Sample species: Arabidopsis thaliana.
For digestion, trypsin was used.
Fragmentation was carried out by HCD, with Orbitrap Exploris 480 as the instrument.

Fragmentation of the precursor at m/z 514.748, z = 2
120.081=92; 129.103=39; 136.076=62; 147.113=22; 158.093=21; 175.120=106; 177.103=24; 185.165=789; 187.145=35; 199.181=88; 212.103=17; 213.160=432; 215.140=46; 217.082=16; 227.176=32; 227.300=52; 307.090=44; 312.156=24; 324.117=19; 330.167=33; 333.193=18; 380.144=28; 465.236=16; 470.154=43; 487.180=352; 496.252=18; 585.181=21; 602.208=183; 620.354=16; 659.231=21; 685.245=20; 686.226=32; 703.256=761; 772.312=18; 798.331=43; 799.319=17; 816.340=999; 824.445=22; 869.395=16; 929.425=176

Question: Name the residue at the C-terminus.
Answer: Arginine [R].

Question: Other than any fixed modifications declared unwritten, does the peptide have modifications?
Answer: Yes - methylthio (MMTS) blocking on C7.

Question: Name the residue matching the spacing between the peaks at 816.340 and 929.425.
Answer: The distance between the peaks is 113.085, which fits the residue mass of leucine or isoleucine (L/I), 113.084.

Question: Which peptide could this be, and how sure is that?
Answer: VLITDYC(+45.99)R
Confidence: near certain, 99%
Also possible: none

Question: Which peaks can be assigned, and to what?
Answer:
175.120	y1 +R
324.117	y2 +C(+45.99)
487.180	y3 +Y
602.208	y4 +D
703.256	y5 +T
816.340	y6 +I
929.425	y7 +L
213.160	b2 +VL
158.093	y1-17
307.090	y2-17
470.154	y3-17
585.181	y4-17
685.245	y5-18
686.226	y5-17
798.331	y6-18
799.319	y6-17
185.165	a2
187.145	int IT-28
199.181	int LI-28
215.140	int IT
217.082	int TD
227.176	int LI
312.156	int ITD-18
330.167	int ITD
380.144	int TDY
136.076	Y immonium

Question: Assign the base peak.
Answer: The peak at m/z 816.340 is the ion y6, which here means the last 6 residues (ITDYCR), charge 1+.

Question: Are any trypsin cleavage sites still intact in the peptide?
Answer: None.